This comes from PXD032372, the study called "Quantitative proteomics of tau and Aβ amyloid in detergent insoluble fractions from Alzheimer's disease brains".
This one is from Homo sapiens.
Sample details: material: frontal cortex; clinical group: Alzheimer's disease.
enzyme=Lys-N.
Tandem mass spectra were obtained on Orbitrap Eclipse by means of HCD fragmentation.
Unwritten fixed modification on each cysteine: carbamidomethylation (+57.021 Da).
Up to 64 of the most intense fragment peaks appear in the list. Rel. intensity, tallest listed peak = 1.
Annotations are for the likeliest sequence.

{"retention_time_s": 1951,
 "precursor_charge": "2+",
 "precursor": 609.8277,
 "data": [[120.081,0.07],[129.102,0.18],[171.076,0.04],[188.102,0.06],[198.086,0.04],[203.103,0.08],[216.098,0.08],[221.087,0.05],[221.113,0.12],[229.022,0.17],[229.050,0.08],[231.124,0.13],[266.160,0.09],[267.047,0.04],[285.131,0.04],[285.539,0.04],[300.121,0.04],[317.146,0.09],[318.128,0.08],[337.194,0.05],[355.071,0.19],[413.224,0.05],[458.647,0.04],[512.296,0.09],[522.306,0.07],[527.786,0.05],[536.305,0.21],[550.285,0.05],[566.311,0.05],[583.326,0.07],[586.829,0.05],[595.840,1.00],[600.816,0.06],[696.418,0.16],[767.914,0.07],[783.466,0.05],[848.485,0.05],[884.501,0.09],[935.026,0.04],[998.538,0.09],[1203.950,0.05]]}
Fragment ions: 120.081 (imm(F)) | 203.103 (y2-18) | 221.113 (y2) | 266.160 (b2) | 317.146 (y3-18) | 318.128 (y3-17) | 413.224 (b3) | 512.296 (b4) | 566.311 (b5-17) | 583.326 (b5) | 600.816 (prec-18^2) | 696.418 (b6) | 884.501 (b8) | 998.538 (b9)
Likeliest peptide: KHFVALSTNTT (0.99)
Mods: none
Precursor mass error: +0.3 ppm
Protein match: Glucose-6-phosphate isomerase (GPI, P06744)
Location: 241-251
Residues whose order the peaks leave open: K1-H2, S7-T8